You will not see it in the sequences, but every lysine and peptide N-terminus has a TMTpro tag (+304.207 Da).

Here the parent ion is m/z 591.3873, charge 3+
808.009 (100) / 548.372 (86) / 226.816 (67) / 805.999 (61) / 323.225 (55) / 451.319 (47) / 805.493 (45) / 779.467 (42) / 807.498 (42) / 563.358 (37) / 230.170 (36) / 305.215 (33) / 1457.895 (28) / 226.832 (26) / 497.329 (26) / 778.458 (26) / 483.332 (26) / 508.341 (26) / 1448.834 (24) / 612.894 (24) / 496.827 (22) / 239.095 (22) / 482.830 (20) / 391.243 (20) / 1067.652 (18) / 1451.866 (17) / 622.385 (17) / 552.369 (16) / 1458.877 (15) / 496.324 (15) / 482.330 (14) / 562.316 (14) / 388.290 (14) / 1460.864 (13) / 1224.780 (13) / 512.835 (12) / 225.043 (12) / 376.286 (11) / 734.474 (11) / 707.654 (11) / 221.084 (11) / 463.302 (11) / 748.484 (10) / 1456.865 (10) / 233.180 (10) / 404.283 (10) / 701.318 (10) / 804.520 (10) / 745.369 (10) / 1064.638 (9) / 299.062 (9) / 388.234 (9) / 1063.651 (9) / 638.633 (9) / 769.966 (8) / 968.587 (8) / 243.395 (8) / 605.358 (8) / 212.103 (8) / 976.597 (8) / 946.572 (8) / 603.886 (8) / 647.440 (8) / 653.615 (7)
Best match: SKTVTVPK 98%
Elemental formula: C62[13C]21H145N13[15N]6O21
Mass error: +0.7 ppm
Explained intensity: 21%
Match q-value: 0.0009
Measured neutral mass: 1771.140 Da
Peak identities: 305.22 (whole tag), 451.32 (y1), 463.30 (b3++), 512.84 (b4++), 548.37 (y2), 563.36 (b5++), 603.89 (b6-H2O++), 612.89 (b6++), 647.44 (y3), 748.48 (y4), 1224.78 (b6)

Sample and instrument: Digestion of the proteins employed trypsin. Spectra from Orbitrap Fusion Lumos.